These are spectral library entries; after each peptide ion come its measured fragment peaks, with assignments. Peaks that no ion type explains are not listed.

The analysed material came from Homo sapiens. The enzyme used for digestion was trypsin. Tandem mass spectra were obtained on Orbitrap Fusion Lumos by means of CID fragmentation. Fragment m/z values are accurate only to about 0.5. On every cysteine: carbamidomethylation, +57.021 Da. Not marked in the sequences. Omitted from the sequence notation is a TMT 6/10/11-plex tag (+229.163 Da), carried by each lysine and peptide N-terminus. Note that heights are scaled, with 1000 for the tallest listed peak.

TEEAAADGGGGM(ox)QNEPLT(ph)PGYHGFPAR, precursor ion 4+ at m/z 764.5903
501.42   366 y9²⁺;
591.94   125 y10²⁺;
656.75   124 y17³⁺;
675.78   166 y18³⁺;
694.79   259 y19³⁺;
697.00   1000 y12²⁺;
713.77   355 y20³⁺;
731.24   337 b5;
752.33   671 y21³⁺ or y13-H2O²⁺;
802.35   199 b6;
818.48   357 y14²⁺;
823.18   139 y24³⁺ or b15-H2O²⁺;
832.37   461 b15²⁺;
917.33   155 b7;
974.37   183 b8;
984.44   106 y17²⁺ or y9-NH3;
1041.66   97 y19²⁺;
1070.18   345 y20²⁺;
1127.50   209 y21²⁺ or b11-H2O;
1145.40   83 b11
Assignment confidence: fairly high, 95%